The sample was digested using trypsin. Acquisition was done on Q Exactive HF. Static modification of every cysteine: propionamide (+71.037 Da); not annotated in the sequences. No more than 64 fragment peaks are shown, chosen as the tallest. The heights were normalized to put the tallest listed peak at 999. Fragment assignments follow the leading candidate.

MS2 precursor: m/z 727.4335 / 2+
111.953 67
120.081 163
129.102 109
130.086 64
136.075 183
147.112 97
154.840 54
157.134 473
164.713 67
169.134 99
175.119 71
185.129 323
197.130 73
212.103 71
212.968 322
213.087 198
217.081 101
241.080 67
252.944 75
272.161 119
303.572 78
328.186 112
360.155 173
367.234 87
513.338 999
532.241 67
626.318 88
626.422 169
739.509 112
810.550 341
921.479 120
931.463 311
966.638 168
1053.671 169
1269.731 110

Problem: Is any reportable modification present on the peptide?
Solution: The answer is no.

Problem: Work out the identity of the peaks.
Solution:
147.112	y1+
513.338	y5+
626.422	y6+
739.509	y7+
810.550	y8+
966.638	y10+
1053.671	y11+
1269.731	y13+
185.129	b2+
272.161	b3+
129.102	y1-H2O+
130.086	y1-NH3+
626.318	b7-H2O+
157.134	a2+
217.081	int(SE)
367.234	int(PGLV)

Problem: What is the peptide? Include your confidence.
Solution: {"AISESGVALIPGLVK": "very high"}

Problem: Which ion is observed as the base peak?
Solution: The ion at m/z 513.338 is y5+, corresponding to the last 5 residues (PGLVK), charge 1+.

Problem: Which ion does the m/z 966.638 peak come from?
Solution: The peak at m/z 966.638 belongs to y10+, i.e. the last 10 residues (GVALIPGLVK), charge 1+.

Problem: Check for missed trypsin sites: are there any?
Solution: Zero missed sites.